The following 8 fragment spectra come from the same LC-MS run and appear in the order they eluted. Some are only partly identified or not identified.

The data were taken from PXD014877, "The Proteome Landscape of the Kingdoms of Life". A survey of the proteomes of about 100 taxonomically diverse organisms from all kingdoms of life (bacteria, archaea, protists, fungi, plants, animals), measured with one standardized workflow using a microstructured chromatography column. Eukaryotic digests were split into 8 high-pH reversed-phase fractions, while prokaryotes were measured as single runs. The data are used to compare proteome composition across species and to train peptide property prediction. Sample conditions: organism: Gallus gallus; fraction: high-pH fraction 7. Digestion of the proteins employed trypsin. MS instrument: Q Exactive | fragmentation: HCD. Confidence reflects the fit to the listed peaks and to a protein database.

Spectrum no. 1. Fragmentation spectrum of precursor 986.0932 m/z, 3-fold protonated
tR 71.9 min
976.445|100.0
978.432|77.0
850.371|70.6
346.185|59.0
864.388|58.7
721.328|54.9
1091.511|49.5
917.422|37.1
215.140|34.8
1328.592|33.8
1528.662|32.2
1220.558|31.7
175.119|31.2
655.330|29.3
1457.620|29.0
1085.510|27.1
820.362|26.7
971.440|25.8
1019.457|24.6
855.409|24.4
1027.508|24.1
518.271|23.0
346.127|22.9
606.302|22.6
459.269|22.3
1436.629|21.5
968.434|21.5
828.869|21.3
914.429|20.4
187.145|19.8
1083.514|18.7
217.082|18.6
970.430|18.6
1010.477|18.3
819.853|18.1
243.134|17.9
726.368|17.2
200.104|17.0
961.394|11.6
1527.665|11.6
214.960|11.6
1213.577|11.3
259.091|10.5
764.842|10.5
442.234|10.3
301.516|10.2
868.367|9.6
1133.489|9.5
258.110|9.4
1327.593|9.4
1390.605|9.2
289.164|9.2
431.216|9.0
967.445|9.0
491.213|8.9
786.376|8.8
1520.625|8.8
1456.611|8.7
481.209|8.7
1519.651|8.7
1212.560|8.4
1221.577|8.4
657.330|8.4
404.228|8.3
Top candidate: LTDTSKDEENQEESEELQEDM(ox)LGNR via the M+1 peak 0.99
Interpreted peaks: 175.119 [y1]; 187.145 [a2]; 215.140 [b2]; 217.082 [TD internal]; 243.134 [EL internal]; 258.110 [QE internal]; 259.091 [EE internal]; 289.164 [y2]; 346.127 [EES internal]; 346.185 [y3]; 431.216 [b4]; 442.234 [y4-NH3]; 459.269 [y4]; 481.209 [y8-NH3(2+)]; 606.302 [y5]; 657.330 [y6-CH4SO]; 721.328 [y6]; 786.376 [y7-CH4SO]; 850.371 [y7]; 868.367 [b15(2+)]; 914.429 [y8-CH4SO]; 961.394 [y8-NH3]; 978.432 [y8]; 1019.457 [b9]; 1091.511 [y9]; 1133.489 [b10]; 1220.558 [y10]; 1390.605 [b12]; 1436.629 [y12]; 1519.651 [b13]

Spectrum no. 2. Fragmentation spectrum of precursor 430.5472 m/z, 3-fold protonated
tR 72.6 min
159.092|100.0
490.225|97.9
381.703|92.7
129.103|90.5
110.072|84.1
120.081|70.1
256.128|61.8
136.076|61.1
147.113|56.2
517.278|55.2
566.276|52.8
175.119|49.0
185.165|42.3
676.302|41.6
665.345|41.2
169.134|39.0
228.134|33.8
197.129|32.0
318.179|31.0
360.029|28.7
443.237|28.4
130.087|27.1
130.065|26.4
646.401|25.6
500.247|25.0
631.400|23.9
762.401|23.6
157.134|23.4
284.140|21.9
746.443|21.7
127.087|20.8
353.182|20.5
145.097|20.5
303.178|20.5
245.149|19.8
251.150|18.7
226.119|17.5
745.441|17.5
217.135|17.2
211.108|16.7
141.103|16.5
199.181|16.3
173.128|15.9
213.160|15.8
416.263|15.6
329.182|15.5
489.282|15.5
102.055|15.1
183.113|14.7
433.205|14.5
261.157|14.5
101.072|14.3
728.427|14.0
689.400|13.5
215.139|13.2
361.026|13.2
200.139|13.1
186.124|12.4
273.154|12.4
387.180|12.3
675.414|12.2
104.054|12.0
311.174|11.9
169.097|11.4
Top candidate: SK(cam)PFPWGDGNK 0.60 / (cam)-SKPFPWGDGNK 0.15
Interpreted peaks for the first candidate: 120.081 [imm(F)]; 129.103 [y1-H2O]; 130.087 [y1-NH3]; 147.113 [y1]; 159.092 [imm(W)]; 256.128 [b2-NH3]; 261.157 [y2]; 273.154 [b2]; 318.179 [y3]; 353.182 [b3-NH3]; 387.180 [y7(2+)]; 433.205 [y4]; 489.282 [a4]; 490.225 [y5]; 500.247 [b4-NH3]; 517.278 [b4]; 676.302 [y6]

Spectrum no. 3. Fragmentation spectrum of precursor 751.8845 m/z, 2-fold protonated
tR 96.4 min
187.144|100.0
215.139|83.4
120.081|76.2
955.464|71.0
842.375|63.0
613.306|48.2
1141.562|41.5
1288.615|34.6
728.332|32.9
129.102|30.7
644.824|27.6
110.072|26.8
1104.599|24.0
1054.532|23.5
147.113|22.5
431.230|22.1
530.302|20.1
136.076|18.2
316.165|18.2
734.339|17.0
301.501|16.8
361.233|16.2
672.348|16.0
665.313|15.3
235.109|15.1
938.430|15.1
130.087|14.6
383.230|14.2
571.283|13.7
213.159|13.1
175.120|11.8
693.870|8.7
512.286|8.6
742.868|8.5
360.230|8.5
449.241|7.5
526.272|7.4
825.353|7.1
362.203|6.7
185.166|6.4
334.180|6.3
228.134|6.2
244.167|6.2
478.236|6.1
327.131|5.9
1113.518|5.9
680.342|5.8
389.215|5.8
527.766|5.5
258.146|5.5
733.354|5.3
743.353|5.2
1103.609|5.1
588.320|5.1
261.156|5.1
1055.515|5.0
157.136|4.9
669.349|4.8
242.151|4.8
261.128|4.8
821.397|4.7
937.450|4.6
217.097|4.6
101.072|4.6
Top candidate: TLFSVINN(deam)SHNQK 0.99
Interpreted peaks: 101.072 [imm(Q)]; 110.072 [imm(H)]; 120.081 [imm(F)]; 129.102 [y1-H2O]; 130.087 [y1-NH3]; 147.113 [y1]; 185.166 [VI-CO internal]; 187.144 [a2]; 213.159 [VI internal]; 215.139 [b2]; 217.097 [FS-H2O internal]; 228.134 [IN internal]; 235.109 [FS internal]; 258.146 [y2-NH3]; 362.203 [b3]; 389.215 [y3]; 431.230 [b4-H2O]; 449.241 [b4]; 478.236 [y8(2+)]; 526.272 [y4]; 527.766 [y9(2+)]; 530.302 [b5-H2O]; 571.283 [y10(2+)]; 613.306 [y5]; 644.824 [y11(2+)]; 728.332 [y6]; 742.868 [precursor-H2O(2+)]; 825.353 [y7-NH3]; 842.375 [y7]; 937.450 [y8-H2O]; 938.430 [y8-NH3]; 955.464 [y8]; 1054.532 [y9]; 1141.562 [y10]; 1288.615 [y11]

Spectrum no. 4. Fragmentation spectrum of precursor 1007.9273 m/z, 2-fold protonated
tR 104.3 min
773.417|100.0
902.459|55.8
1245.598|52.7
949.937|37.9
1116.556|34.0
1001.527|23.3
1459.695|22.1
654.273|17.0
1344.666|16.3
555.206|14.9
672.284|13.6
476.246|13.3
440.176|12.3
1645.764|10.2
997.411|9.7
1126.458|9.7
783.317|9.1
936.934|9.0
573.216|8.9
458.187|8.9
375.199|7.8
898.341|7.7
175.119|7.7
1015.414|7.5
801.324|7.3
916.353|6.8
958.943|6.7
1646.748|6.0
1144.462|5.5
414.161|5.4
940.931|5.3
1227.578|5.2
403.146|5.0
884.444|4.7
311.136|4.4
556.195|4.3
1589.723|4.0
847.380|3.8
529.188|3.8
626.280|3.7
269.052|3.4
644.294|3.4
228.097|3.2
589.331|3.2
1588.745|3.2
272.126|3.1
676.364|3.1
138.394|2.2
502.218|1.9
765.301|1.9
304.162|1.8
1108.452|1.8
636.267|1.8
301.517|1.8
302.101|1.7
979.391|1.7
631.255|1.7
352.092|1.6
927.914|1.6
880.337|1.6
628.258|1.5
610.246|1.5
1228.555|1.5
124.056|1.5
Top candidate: S(ph)TTGEDVEDVEPSLTAER 0.90 / ST(ph)TGEDVEDVEPSLTAER 0.05
Interpreted peaks for the first candidate: 175.119 [y1]; 269.052 [b2]; 272.126 [b3-H3PO4]; 302.101 [GED internal]; 304.162 [y2]; 352.092 [b3-H2O]; 375.199 [y3]; 403.146 [TGED internal]; 458.187 [b5-H3PO4]; 476.246 [y4]; 573.216 [b6-H3PO4]; 589.331 [y5]; 672.284 [b7-H3PO4]; 676.364 [y6]; 773.417 [y7]; 801.324 [b8-H3PO4]; 884.444 [y8-H2O]; 902.459 [y8]; 916.353 [b9-H3PO4]; 958.943 [precursor-H3PO4(2+)]; 1001.527 [y9]; 1015.414 [b10-H3PO4]; 1116.556 [y10]; 1144.462 [b11-H3PO4]; 1227.578 [y11-H2O]; 1245.598 [y11]; 1344.666 [y12]; 1459.695 [y13]; 1588.745 [y14]; 1645.764 [y15]

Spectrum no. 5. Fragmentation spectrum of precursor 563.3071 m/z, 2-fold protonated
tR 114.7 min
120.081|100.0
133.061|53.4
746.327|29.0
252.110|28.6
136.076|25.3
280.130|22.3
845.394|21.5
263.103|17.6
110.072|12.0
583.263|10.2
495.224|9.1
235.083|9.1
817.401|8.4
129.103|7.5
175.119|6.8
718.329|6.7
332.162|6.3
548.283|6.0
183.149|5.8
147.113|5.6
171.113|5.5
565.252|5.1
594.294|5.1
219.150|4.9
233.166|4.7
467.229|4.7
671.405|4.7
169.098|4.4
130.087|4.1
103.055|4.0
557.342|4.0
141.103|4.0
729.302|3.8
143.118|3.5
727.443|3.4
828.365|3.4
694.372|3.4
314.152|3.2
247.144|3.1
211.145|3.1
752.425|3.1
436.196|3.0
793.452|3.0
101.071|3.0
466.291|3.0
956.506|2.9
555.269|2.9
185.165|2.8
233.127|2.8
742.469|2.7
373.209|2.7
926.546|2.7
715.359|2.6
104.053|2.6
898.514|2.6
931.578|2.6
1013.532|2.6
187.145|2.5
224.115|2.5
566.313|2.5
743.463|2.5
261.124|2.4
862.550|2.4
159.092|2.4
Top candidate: APYVASEFLK via the M+1 peak 0.50
Interpreted peaks: 120.081 [imm(F)]; 129.103 [y1-H2O]; 130.087 [y1-NH3]; 136.076 [imm(Y)]; 141.103 [a2]; 147.113 [y1]; 169.098 [b2]; 314.152 [b3-H2O]; 332.162 [b3]; 694.372 [y6]; 718.329 [b7]; 793.452 [y7]; 956.506 [y8]

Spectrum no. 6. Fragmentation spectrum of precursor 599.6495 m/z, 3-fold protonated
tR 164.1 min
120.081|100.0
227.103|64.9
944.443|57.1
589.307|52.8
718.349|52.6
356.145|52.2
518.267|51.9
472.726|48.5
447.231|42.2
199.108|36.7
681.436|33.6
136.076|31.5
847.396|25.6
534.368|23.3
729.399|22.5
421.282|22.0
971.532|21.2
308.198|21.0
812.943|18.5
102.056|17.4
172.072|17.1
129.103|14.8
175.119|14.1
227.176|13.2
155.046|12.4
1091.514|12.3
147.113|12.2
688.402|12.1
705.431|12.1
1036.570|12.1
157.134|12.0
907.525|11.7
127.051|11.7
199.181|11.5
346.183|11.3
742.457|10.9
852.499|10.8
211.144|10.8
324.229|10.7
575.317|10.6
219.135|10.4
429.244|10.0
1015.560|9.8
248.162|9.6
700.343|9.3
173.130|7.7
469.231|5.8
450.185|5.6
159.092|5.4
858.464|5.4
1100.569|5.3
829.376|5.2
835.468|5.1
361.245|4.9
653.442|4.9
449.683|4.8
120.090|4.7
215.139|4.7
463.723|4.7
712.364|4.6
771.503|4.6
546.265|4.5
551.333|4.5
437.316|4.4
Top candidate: GNPPLLLFPEEAATNGR via the M+1 peak 0.99
Interpreted peaks: 102.056 [imm(E)]; 120.081 [imm(F)]; 155.046 [b2-NH3]; 172.072 [b2]; 175.119 [y1]; 199.108 [PE-CO internal]; 199.181 [LL-CO internal]; 211.144 [PL internal]; 227.103 [PE internal]; 227.176 [LL internal]; 308.198 [PPL internal]; 324.229 [PLL internal]; 346.183 [y3]; 356.145 [PEE internal]; 421.282 [PPLL internal]; 437.316 [PLLL internal]; 447.231 [y4]; 463.723 [y9-H2O(2+)]; 472.726 [y9(2+)]; 518.267 [y5]; 534.368 [PPLLL internal]; 546.265 [y10(2+)]; 575.317 [b6-NH3]; 589.307 [y6]; 681.436 [PPLLLF internal]; 688.402 [b7-NH3]; 700.343 [y7-H2O]; 705.431 [b7]; 718.349 [y7]; 812.943 [y15(2+)]; 829.376 [y8-H2O]; 835.468 [b8-NH3]; 847.396 [y8]; 852.499 [b8]; 944.443 [y9]; 1091.514 [y10]

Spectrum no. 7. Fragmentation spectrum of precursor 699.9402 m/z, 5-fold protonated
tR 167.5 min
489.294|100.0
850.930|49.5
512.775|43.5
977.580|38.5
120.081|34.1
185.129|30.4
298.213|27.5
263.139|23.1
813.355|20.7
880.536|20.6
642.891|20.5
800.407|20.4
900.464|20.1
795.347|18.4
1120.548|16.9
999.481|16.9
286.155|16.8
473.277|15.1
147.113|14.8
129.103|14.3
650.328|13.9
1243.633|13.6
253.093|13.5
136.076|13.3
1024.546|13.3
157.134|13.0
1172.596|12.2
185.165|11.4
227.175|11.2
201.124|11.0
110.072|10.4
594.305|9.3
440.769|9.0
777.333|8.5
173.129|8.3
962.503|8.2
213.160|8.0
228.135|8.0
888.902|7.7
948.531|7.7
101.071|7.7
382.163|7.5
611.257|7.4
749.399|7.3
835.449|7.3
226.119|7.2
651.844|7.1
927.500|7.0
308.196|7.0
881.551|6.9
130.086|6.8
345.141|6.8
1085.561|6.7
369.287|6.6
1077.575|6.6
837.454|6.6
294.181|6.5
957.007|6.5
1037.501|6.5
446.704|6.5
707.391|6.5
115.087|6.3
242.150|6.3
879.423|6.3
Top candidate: DHIMEHLEGVIEKPESEMSPQELQLHYFK via the M+2 peak 0.90
Interpreted peaks: 101.071 [imm(Q)]; 110.072 [imm(H)]; 120.081 [imm(F)]; 129.103 [y1-H2O]; 130.086 [y1-NH3]; 136.076 [imm(Y)]; 147.113 [y1]; 253.093 [b2]; 294.181 [y2]; 382.163 [b6(2+)]; 594.305 [y4]; 651.844 [y10(2+)]; 707.391 [y5]; 835.449 [y6]; 879.423 [b15(2+)]; 948.531 [y7]; 1037.501 [y17-NH3(2+)]; 1077.575 [y8]

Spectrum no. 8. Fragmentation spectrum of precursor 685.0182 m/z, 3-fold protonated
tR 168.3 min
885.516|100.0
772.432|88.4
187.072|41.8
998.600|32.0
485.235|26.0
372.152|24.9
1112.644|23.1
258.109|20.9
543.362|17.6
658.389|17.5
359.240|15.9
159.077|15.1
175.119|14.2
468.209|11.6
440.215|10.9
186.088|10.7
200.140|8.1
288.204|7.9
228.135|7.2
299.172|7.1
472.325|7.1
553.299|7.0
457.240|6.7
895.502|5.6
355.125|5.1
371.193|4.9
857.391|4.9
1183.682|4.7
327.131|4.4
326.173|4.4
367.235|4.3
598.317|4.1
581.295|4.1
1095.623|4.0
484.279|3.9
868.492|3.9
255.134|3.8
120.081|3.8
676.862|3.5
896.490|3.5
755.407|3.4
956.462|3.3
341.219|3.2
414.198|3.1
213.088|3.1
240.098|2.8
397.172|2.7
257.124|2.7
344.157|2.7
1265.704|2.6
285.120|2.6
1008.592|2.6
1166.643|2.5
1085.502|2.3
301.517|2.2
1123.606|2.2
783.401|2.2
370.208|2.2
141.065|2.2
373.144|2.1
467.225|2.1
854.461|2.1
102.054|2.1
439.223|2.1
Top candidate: IQEIIEQLEVTTSEYEK via the M+1 peak 0.70 / IQEIIEQLDITTSEYEK via the M+1 peak 0.10
Interpreted peaks for the first candidate: 102.054 [imm(E)]; 371.193 [b3]; 439.223 [y3]; 484.279 [b4]; 854.461 [b7]; 857.391 [y7]; 956.462 [y8]; 1085.502 [y9]